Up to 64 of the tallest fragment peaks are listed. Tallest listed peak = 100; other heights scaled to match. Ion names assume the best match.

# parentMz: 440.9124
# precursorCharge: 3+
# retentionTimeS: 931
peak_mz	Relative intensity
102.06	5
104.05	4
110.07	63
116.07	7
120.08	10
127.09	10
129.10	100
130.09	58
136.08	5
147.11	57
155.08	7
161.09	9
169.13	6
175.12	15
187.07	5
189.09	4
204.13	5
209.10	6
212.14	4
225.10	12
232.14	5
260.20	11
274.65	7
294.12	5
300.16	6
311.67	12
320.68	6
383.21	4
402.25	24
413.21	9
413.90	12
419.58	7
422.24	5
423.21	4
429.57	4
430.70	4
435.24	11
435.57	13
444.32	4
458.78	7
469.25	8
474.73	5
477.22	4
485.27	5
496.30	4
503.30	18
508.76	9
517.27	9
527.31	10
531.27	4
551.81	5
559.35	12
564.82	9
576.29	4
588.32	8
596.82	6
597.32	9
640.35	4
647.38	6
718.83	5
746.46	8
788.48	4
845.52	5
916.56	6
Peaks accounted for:
102.06 imm(E)
104.05 imm(M)
129.10 y(1)-H2O
130.09 y(1)-NH3
147.11 y(1)
212.14 b(2)-CH4SO
260.20 y(2)
300.16 int(DAL)
419.58 precursor-CH4SO 3+
430.70 b(7)-NH3 2+
435.24 precursor-NH3 3+
435.57 precursor-NH3 3+ 13C
444.32 y(4)
458.78 y(8) 2+
474.73 b(8) 2+
531.27 b(9) 2+
559.35 y(5)
564.82 y(10)-CH4SO 2+
596.82 y(10) 2+
597.32 y(10) 2+ 13C
Leading candidate: KM(ox)EQTKDALLK (confidence 99%)
Modified residues: oxidation on M2
Mass error: +2.6 ppm
Bonds covered: 7 of 10
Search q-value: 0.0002
Neutral mass: 1319.715 Da
Residues whose order the peaks leave open: M2-E3, Q4-K6

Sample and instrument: Digest: trypsin. Note that the instrument was Q Exactive HF-X.